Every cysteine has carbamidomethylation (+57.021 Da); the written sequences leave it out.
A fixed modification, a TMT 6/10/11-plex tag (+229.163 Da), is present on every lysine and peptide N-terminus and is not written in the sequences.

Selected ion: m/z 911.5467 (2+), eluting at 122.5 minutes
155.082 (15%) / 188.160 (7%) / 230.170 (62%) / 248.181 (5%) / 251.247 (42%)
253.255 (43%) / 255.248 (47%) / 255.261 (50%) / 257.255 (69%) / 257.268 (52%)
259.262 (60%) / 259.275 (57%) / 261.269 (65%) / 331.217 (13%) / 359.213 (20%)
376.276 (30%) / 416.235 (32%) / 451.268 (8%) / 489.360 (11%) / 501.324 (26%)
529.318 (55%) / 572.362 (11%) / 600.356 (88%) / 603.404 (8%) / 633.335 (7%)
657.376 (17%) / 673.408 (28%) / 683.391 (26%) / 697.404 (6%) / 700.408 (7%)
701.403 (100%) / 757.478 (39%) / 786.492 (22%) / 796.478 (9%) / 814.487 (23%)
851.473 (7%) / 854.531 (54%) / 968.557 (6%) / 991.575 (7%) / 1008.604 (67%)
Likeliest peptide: EGLATIPGPPGNIK, firm
Chemical formula: C77[13C]8H142N18[15N]2O23
Calculated monoisotopic mass: 1821.0766 Da
Precursor error: +1.2 ppm
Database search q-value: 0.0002
Species: Mytilus galloprovincialis
Neutral mass: 1821.079 Da
Residues whose order the peaks leave open: P7-G8, P10-G11
Fragment matches: 376.276 = y1 | 489.360 = y2 | 603.404 = y3 | 757.478 = y5 | 854.531 = y6 | 1008.604 = y8 | 359.213 = b1 | 416.235 = b2 | 529.318 = b3 | 600.356 = b4 | 701.403 = b5 | 814.487 = b6 | 968.557 = b8 | 991.575 = y8-NH3 | 683.391 = b5-H2O | 796.478 = b6-H2O | 331.217 = a1 | 501.324 = a3 | 572.362 = a4 | 673.408 = a5 | 786.492 = a6 | 155.082 = internal PG | 230.170 = cleaved tag

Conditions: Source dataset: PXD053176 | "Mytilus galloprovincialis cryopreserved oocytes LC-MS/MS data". The biological source of the sample is Mytilus galloprovincialis. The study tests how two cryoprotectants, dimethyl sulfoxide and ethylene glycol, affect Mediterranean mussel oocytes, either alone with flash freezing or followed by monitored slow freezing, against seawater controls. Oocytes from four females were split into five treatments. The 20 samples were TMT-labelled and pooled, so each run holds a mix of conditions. Enzymatic digestion was performed using trypsin. Source instrument: LTQ Orbitrap Elite.